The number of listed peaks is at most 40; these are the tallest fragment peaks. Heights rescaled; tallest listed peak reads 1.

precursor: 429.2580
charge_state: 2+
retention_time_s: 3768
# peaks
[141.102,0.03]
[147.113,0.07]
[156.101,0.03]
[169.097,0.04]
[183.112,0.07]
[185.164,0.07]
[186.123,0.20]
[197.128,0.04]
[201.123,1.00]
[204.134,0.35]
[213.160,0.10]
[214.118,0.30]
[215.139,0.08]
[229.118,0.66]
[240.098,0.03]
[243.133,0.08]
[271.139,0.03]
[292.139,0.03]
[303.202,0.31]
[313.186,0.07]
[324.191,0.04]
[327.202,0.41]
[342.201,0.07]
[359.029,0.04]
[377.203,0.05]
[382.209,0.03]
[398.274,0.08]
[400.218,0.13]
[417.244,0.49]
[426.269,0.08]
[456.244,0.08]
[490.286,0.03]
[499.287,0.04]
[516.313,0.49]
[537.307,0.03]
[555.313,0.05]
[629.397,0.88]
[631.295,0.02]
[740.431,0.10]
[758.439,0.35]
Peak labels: 147.11 = y_1 | 204.13 = y_2 | 303.20 = y_3 | 417.24 = y_4 | 516.31 = y_5 | 629.40 = y_6 | 758.44 = y_7 | 229.12 = b_2 | 342.20 = b_3 | 555.31 = b_5 | 186.12 = y_2-H2O | 400.22 = y_4-NH3 | 499.29 = y_5-NH3 | 740.43 = y_7-H2O | 324.19 = b_3-H2O | 537.31 = b_5-H2O | 201.12 = a_2 | 185.16 = int IV-CO | 213.16 = int IV | 214.12 = int VN | 215.14 = int EI-CO | 243.13 = int EI | 271.14 = int NVG | 313.19 = int VNV | 327.20 = int IVN | 426.27 = int IVNV | 456.24 = int EIVN
Candidate peptides: {"VEIVNVGK": 0.70, "VELVNVGK": 0.25}
I/L variants: identical fragment masses.

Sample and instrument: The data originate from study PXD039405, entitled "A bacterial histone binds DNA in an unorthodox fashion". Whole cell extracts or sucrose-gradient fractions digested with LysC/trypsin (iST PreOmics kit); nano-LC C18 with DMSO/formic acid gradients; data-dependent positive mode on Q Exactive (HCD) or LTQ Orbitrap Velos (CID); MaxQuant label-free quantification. Experimental condition: organism: Bdellovibrio bacteriovorus; material: cells; extract: whole cell extract; method: Q Exactive, HCD, 120 min gradient. Protein digestion was performed with trypsin. The fragments were produced by HCD.